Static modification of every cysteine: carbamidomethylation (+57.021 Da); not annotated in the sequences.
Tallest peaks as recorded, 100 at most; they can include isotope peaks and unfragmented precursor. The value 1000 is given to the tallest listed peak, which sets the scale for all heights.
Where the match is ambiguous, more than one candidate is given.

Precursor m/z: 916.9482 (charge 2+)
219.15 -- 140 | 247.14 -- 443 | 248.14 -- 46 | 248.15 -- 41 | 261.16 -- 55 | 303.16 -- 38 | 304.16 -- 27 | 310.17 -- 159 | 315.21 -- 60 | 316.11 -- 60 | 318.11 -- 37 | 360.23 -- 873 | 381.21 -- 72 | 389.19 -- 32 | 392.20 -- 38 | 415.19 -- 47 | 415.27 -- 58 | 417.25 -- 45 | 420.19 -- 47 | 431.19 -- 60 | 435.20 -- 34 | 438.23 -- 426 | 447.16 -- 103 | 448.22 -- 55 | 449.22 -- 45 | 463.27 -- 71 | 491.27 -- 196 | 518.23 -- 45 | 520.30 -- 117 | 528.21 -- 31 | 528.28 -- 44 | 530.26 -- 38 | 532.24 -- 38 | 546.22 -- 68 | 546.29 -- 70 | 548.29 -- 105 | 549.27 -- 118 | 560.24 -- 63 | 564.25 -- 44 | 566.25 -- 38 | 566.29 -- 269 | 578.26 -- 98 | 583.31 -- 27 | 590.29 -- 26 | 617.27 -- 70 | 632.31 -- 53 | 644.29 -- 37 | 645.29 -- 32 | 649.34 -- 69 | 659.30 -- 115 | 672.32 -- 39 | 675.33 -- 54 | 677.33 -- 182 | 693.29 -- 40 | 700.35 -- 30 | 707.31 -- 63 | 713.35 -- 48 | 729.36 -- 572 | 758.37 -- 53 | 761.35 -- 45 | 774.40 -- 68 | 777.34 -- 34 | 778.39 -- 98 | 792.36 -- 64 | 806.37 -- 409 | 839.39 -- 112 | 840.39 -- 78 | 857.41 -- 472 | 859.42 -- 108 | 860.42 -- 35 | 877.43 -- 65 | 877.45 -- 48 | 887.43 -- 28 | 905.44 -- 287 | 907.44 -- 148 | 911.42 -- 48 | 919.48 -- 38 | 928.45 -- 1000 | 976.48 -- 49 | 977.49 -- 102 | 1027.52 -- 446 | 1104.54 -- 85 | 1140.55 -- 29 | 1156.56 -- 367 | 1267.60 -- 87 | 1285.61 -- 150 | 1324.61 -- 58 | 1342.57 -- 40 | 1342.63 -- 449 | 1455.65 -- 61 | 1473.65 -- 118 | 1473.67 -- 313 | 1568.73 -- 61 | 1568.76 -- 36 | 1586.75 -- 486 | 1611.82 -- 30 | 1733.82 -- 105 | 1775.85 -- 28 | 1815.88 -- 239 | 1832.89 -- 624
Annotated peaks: a2+ at 219.15 | b2+ at 247.14 | b2+ 13C at 248.15 | internal-FL at 261.16 | y2+ at 310.17 | internal-GEE at 316.11 | internal-MGE at 318.11 | b3+ at 360.23 | y3+ at 381.21 | internal-FLM at 392.20 | internal-LMGE at 431.19 | y4+ at 438.23 | internal-MGEE at 447.16 | internal-FLMG at 449.22 | a4+ at 463.27 | b4+ at 491.27 | a5+ at 520.30 | b5+ at 548.29 | y5-NH3+ at 549.27 | y5+ at 566.29 | a6+ at 649.34 | b6+ at 677.33 | y6+ at 729.36 | b7+ at 806.37 | y7+ at 857.41 | a8+ at 877.45 | b8-H2O+ at 887.43 | b8+ at 905.44 | y8-NH3+ at 911.42 | y8+ at 928.45 | b9+ at 976.48 | y9+ at 1027.52 | b10+ at 1104.54 | y10+ at 1156.56 | b11+ at 1267.60 | y11+ at 1285.61 | y12-H2O+ at 1324.61 | y12+ at 1342.63 | y13-H2O+ at 1455.65 | y13+ at 1473.67 | y14-H2O+ at 1568.73 | y14+ at 1586.75 | y15+ at 1733.82 | precursor+ at 1832.89
Possible peptides:
1. VFLMGEEVAQYQGAYK, 0.99
PTMs: none | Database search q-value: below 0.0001 | Protein: Pyruvate dehydrogenase E1 component subunit beta (CCNA_01800, A0A0H3C950) | Residues: 148-163 | Neutral mass: 1831.882 Da

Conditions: Sample species: Caulobacter vibrioides NA1000. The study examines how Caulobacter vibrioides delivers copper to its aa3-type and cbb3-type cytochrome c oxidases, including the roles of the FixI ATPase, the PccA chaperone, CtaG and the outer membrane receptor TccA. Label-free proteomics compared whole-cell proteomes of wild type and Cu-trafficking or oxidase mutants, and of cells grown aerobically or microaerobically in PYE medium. The protease here was trypsin. The spectra were recorded on timsTOF Pro.